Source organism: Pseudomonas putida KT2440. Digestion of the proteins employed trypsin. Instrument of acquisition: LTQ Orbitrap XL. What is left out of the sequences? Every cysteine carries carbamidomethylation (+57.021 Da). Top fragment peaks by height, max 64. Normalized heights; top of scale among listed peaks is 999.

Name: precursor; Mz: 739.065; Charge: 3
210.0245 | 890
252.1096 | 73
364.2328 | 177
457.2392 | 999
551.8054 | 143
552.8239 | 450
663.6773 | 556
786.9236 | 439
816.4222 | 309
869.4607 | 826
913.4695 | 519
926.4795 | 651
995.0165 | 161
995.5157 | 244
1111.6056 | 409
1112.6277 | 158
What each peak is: 816.42 -> y7; 913.47 -> y8 +P; 457.24 -> y8 2+; 869.46 -> y15 2+; 926.48 -> y16 2+ +N; 995.02 -> y17 2+ +H; 663.68 -> y17 3+; 364.23 -> b3 +LLH; 551.81 -> b9 2+; 252.11 -> int. HN; 995.52 -> y17 2+ isotope
Likeliest peptide: LLHNPERIEVTPPNTTVER
Assignment confidence: probable
Other contenders: none
Intensity explained: 67%
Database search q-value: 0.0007
Observed mass: 2214.173 Da
Residues whose order the peaks leave open: P5-E9, V10-T11, P13-R19